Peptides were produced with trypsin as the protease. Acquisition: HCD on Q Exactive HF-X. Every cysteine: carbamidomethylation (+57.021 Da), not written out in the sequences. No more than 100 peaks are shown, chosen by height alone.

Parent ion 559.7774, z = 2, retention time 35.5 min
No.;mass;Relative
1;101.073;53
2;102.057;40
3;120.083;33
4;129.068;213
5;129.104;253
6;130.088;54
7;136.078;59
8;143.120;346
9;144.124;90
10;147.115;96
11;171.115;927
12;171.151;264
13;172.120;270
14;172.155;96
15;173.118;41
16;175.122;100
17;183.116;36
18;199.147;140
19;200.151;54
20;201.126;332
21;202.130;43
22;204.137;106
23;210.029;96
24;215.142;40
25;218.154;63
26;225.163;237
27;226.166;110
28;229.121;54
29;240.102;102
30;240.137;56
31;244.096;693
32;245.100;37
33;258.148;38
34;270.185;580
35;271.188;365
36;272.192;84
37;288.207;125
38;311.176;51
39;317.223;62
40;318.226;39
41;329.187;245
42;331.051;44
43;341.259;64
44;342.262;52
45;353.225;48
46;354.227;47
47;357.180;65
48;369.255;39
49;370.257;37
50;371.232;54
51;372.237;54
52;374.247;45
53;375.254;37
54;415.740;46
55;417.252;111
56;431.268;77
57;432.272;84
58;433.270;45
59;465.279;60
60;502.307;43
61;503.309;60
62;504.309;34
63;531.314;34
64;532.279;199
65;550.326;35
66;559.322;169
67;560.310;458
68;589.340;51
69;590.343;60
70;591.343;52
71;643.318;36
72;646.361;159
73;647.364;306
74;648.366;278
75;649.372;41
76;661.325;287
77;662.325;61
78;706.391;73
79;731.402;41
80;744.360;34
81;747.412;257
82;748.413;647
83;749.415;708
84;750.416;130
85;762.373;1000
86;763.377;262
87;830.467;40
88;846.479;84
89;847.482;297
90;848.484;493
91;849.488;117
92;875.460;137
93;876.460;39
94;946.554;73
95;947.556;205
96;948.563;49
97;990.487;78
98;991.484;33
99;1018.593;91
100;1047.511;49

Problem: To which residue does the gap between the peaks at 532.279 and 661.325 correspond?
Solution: The two peaks differ by 129.046; this matches glutamate (E), residue mass 129.043.

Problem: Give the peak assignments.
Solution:
| m/z | ion |
|---|---|
| 101.073 | a_2 |
| 102.057 | imm E |
| 129.068 | b_2 |
| 175.122 | y_1 |
| 244.096 | b_3 |
| 245.100 | b_3 isotope |
| 288.207 | y_2 |
| 329.187 | a_4 |
| 357.180 | b_4 |
| 417.252 | y_3 |
| 532.279 | y_4 |
| 643.318 | y_5-18 |
| 661.325 | y_5 |
| 662.325 | y_5 isotope |
| 744.360 | y_6-18 |
| 762.373 | y_6 |
| 763.377 | y_6 isotope |
| 875.460 | y_7 |
| 876.460 | y_7 isotope |
| 990.487 | y_8 |
| 991.484 | y_8 isotope |
| 1047.511 | y_9 |

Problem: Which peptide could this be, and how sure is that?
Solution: AGDITEDELR (99%)
Probable second peptide in the scan: VAVVTGSAGGLGK (2+, m/z 558.33): y_1 147.115, b_2 171.115, y_2 204.137, b_3 270.185, y_3 317.223, b_4 369.255, y_4 374.247, y_5 431.268, y_6 502.307, y_7 589.340, y_8 646.361, y_9 747.412, y_10 846.479